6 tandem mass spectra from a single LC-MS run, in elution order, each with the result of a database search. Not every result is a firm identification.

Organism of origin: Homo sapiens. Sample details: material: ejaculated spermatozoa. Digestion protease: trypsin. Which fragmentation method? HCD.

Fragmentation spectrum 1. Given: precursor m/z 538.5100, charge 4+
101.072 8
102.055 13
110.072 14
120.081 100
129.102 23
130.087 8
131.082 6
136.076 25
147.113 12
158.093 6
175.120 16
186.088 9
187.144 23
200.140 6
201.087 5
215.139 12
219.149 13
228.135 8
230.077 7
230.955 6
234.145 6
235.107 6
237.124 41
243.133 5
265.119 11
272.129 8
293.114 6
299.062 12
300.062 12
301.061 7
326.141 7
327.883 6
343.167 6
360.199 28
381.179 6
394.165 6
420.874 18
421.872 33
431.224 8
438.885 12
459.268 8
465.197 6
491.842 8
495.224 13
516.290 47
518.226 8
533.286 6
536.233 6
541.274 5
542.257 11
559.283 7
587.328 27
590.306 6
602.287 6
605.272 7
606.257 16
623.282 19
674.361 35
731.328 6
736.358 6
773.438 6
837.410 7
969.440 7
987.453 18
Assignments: imm E 102.06, imm H 110.07, imm F 120.08, y1-17 158.09, y1 175.12, internal AN 186.09, a2 187.14, internal NI-28 200.14, b2 215.14, internal NI 228.14, internal FS 235.11, b6^2 343.17, y3 360.20, y4 459.27, y5 516.29, b10-17^2 542.26, y6 587.33, y7 674.36, b9-18 969.44, b9 987.45
Putative peptide: LTGFHETSNIN(+0.98)DFSAGVANR, probability 0.60 / LTGFHETSNINDFSAGVANR picked at isotope +1, probability 0.30 / another sequence or form, probability 0.10
Taxon: Homo sapiens

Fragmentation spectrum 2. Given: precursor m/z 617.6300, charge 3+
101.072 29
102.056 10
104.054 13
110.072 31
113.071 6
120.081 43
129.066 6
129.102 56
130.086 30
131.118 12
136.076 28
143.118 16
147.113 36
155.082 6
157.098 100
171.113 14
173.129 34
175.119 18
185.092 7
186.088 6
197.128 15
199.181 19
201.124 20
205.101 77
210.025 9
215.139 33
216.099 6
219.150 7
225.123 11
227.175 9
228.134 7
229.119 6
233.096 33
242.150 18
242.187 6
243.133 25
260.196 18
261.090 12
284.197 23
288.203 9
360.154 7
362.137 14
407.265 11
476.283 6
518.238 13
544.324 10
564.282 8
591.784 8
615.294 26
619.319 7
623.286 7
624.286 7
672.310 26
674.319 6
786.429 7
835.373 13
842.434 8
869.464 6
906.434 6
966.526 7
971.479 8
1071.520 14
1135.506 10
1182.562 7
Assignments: imm Q 101.07, imm E 102.06, imm M 104.05, imm H 110.07, imm F 120.08, y1-18 129.10, y1-17 130.09, y1 147.11, a2 205.10, b2 233.10, y2-18 242.19, y2 260.20, b3 362.14, y3 407.27, y4 544.32, y10-18^2 623.29, y6 786.43, y7-64 869.46, y9-64 1071.52
Putative peptide: TMELLQSDM(+15.99)NQHFLK, probability 0.99
Bonds covered: 7 of 14; Taxon: Homo sapiens

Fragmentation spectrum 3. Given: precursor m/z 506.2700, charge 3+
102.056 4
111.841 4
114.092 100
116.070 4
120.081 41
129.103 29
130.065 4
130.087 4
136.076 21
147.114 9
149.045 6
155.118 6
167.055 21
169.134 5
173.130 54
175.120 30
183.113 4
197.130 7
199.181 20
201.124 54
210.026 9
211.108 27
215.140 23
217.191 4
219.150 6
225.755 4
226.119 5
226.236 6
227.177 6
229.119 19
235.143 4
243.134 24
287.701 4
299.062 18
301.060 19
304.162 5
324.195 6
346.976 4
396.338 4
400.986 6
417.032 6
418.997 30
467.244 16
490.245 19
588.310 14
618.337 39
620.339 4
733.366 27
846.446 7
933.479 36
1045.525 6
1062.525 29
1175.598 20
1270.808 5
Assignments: imm E 102.06, a1 114.09, y1 175.12, internal IL-28 199.18, a2 201.12, b2-18 211.11, internal LE-28 215.14, internal IL 227.18, b2 229.12, internal LE 243.13, y2 304.16, b3-18 324.20, y7^2 467.24, y3 490.25, y9^2 588.31, y4 618.34, y5 733.37, y6 846.45, y7 933.48, y8 1062.53, y9 1175.60
Putative peptide: (+42.01)-VSILESLDKWER, probability 0.99
Bonds covered: 10 of 11; Taxon: Homo sapiens

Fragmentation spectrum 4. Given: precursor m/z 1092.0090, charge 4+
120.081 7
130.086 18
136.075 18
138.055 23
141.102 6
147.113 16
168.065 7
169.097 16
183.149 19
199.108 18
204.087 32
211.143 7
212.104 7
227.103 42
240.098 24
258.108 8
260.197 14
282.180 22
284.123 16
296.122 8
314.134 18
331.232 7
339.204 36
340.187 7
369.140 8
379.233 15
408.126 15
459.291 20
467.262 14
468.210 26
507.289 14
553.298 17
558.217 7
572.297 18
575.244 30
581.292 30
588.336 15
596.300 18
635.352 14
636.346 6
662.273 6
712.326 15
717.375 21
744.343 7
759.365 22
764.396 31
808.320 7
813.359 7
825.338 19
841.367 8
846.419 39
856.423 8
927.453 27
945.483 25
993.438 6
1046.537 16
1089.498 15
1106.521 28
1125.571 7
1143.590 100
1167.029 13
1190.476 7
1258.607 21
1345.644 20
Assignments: imm F 120.08, y1-17 130.09, imm Y 136.08, internal PA-28 141.10, y1 147.11, internal PA 169.10, internal LP-28 183.15, internal PT 199.11, internal LP 211.14, internal NP 212.10, internal PE 227.10, internal QE-18 240.10, internal QE 258.11, y2 260.20, internal PAL 282.18, internal GPE 284.12, internal SPE-18 296.12, internal SPE 314.13, y3 331.23, internal PIQ 339.20, internal PEI 340.19, internal PALP 379.23, internal MEM(+15.99) 408.13, y4 459.29, internal PIQQ 467.26, internal PSGPE 468.21, internal PAPIQ 507.29, y10^2 572.30, internal PESFN 575.24, internal PSGPEI 581.29, y5 588.34, internal PIQQE 596.30, internal PAPIQQ 635.35, y6 717.38, internal PIQQEY 759.37, b7-17 808.32, b7 825.34, y7 846.42, y8 945.48, b9 993.44, y9 1046.54, b10-17 1089.50, b10 1106.52, y10-18 1125.57, y10 1143.59, y21^2 1167.03, y11 1258.61, y12 1345.64
Putative peptide: YSPESFNPALPAPIQQEYPSGPEIMEM(+15.99)SDPTVEEEQALK, probability 0.45 / YSPESFNPALPAPIQQEYPSGPEIM(+15.99)EMSDPTVEEEQALK, probability 0.40
These differ only in where the modification sits.
Taxon: Homo sapiens

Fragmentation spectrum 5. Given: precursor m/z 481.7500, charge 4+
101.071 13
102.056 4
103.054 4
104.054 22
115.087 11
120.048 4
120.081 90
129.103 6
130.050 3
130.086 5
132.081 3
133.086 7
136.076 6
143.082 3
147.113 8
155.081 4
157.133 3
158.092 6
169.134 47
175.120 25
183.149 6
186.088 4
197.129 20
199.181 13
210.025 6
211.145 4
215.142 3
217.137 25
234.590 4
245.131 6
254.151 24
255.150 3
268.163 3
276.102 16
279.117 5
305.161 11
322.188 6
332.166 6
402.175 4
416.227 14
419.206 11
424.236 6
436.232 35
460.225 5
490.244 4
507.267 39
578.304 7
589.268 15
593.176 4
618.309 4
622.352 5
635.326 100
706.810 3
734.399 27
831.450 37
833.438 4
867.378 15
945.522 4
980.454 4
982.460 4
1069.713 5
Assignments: imm Q 101.07, imm E 102.06, imm M 104.05, internal AA-28 115.09, imm F 120.08, internal AA 143.08, a2 157.13, y1-17 158.09, internal PV-28 169.13, y1 175.12, internal LP-28 183.15, internal AN 186.09, internal PV 197.13, internal LP 211.15, internal MI-28 217.14, internal MI 245.13, internal PVG 254.15, internal M(+15.99)Q 276.10, internal FM 279.12, y2-17 305.16, y2 322.19, b3 332.17, y8^2 416.23, y3-17 419.21, y3 436.23, b4 460.23, y4-17 490.24, y4 507.27, y5 578.30, b5 589.27, y6-17 618.31, y6 635.33, y7 734.40, y8 831.45, b7 867.38, b8 980.45
Putative peptide: LAM(+15.99)QEFMILPVGAANFR, probability 0.99
Bonds covered: 13 of 16; Taxon: Homo sapiens

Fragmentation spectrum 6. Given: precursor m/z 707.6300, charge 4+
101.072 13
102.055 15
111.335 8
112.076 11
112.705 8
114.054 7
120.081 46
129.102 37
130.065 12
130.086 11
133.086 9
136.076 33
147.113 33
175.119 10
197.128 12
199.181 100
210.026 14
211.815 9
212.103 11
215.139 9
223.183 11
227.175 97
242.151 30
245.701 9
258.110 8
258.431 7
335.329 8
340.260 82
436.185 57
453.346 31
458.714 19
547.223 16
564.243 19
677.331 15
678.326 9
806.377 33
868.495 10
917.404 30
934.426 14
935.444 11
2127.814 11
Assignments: imm Q 101.07, imm E 102.06, y1-18 129.10, y1-17 130.09, y1 147.11, a2 199.18, b2 227.18, internal LQ 242.15, internal QE 258.11, b3 340.26, y3 436.19, b4 453.35, y7-18^2 458.71, y4-17 547.22, y4 564.24, y5 677.33, y6 806.38, y7-17 917.40, y7 934.43
Putative peptide: LLLLLQ(+0.98)DKDKEVEELLQEIQC(+57.02)EK, probability 0.80 / LLLLLQDKDKEVEELLQEIQC(+57.02)EK picked at isotope +1, probability 0.10
The 1 Da shift has two readings: isotope or deamidation.
Taxon: Homo sapiens